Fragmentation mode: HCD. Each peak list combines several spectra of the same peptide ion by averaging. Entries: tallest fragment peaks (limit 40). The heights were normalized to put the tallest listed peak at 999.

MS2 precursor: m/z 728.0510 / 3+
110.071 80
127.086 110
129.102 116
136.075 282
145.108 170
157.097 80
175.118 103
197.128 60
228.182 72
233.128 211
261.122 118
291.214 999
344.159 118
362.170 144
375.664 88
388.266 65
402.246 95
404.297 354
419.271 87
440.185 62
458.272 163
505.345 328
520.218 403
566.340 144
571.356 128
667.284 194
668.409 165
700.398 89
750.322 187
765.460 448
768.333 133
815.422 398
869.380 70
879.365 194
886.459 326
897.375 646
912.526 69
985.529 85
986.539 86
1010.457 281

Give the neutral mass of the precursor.
Applying (m/z − 1.00728) × 3 yields 2181.131 Da.

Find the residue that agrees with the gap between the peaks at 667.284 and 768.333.
The match is threonine (T): gap 101.049, residue mass 101.048.

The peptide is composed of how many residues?
Length: 15 residues.

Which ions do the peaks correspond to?
| m/z | ion |
|---|---|
| 291.214 | y1 +K(itraq4) |
| 404.297 | y2 +I |
| 505.345 | y3 +T |
| 668.409 | y4 +Y |
| 765.460 | y5 +P |
| 912.526 | y6 +F |
| 520.218 | b3 +(itraq4)-MED |
| 667.284 | b4 +F |
| 768.333 | b5 +T |
| 897.375 | b6 +E |
| 1010.457 | b7 +L |
| 750.322 | b5-H2O |
| 879.365 | b6-H2O |
| 869.380 | a6 |
| 233.128 | internal PY-CO |
| 261.122 | internal PY |
| 344.159 | internal PYT-H2O |
| 362.170 | internal PYT |
| 136.075 | imm(Y) |
| 145.108 | tag ion |

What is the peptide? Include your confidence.
(itraq4)-MEDFTELLFFPYTIK(itraq4)
Certainty: 0.99

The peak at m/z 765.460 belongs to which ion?
At m/z 765.460 the ion is y5, which denotes the last 5 residues (PYTIK), charge 1+.

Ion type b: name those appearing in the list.
b3, b4, b5, b6 and b7.

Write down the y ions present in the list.
y1, y2, y3, y4, y5 and y6.